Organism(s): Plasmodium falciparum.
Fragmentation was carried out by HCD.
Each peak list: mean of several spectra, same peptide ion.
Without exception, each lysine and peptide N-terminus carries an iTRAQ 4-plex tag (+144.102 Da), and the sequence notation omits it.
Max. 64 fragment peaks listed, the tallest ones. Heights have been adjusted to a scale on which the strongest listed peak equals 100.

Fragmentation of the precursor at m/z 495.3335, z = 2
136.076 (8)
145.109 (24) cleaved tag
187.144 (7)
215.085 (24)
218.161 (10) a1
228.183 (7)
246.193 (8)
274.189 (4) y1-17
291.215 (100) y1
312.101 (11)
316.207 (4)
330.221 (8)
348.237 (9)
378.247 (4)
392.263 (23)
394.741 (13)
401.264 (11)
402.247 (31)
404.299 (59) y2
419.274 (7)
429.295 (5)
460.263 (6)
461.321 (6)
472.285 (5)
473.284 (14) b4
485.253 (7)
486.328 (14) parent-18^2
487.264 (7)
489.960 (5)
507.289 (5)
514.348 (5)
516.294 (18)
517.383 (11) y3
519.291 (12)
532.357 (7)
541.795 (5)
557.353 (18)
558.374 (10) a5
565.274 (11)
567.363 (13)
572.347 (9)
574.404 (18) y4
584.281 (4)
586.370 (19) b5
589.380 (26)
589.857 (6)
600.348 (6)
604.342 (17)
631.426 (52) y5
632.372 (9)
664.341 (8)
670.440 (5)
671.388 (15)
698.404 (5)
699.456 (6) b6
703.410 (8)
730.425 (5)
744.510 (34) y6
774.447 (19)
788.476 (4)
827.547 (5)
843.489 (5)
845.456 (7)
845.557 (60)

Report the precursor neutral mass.
Computed: 988.652 Da. Method: (m/z − 1.00728) × 2.

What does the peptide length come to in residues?
7 residues long.

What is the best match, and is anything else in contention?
{"TLGGLIK": "99%"}

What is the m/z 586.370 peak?
Ion b5 is the peak at m/z 586.370: the first 5 residues (TLGGL), charge 1+.

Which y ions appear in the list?
y1, y2, y3, y4, y5 and y6.

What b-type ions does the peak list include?
b4, b5 and b6.